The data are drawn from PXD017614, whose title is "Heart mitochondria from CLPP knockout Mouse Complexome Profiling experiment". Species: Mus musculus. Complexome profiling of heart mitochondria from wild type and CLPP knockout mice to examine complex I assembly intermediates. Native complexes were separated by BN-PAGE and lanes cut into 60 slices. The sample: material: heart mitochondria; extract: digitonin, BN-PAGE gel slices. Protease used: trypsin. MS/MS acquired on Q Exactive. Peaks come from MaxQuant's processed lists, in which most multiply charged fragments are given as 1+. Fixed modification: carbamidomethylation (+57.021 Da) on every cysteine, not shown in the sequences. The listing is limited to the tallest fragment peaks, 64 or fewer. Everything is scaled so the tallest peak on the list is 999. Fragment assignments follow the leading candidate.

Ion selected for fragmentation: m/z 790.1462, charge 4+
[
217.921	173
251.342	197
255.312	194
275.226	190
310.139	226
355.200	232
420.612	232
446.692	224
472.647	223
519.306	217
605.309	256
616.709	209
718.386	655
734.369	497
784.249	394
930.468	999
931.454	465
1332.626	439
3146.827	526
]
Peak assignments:
310.139 internal PDP
355.200 internal PEK
605.309 y5
718.386 y6
734.369 b5
930.468 y8
1332.626 b11
Proposed peptide: RYLWDASVEPDPEKIPSFPPDLGFPER (prob. 0.60) / something unlisted (prob. 0.40)
Measured neutral mass: 3156.556 Da